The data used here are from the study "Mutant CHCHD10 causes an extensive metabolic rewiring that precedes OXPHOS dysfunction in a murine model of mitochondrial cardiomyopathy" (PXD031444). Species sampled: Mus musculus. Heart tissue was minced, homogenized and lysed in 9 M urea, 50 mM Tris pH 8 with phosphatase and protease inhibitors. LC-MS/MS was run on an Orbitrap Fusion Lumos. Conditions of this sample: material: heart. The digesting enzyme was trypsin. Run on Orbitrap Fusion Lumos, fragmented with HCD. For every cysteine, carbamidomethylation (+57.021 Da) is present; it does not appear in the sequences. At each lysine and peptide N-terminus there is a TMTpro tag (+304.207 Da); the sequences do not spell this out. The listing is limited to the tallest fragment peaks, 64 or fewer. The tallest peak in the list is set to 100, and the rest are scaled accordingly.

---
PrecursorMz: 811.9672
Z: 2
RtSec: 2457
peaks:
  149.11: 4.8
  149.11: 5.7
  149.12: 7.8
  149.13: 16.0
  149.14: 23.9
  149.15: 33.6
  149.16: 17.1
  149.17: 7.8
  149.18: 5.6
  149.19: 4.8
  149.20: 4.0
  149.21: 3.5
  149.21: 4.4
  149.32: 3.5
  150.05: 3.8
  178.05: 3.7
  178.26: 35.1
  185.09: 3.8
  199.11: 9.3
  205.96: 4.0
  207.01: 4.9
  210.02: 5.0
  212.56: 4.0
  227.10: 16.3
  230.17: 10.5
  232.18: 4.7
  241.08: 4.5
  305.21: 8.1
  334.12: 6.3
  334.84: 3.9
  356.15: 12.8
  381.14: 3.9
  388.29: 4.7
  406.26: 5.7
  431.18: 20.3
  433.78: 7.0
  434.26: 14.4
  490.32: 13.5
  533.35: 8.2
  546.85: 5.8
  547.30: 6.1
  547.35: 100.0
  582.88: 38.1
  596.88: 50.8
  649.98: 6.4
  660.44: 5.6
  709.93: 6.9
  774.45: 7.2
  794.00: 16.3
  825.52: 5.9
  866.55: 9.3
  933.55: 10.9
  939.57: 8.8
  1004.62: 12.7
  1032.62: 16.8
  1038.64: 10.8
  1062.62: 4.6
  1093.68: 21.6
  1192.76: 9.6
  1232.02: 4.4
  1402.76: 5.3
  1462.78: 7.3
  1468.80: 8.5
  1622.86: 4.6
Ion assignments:
- 334.12: y3 +EEG
- 431.18: y4 +P
- 434.26: b1 +E
- 866.55: b2 +K
- 1093.68: b4 +LN
- 547.35: b4(2+)
- 1192.76: b5 +V
- 596.88: b5(2+)
- 709.93: b7(2+) +PE
- 774.45: b8(2+) +E
- 406.26: a1
- 356.15: internal PEE
- 660.44: internal KLN
- 305.21: whole tag
Rank 1: EKLNVPEEG 99%
PTMs: only the fixed ones | Precursor error: +1.6 ppm | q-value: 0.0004 | Protein match: Dehydrogenase/reductase SDR family member 7C (Dhrs7c, Q8CHS7) | Taxon: Mus musculus | Precursor neutral mass: 1621.920 Da | Order not shown by the fragments: L3-N4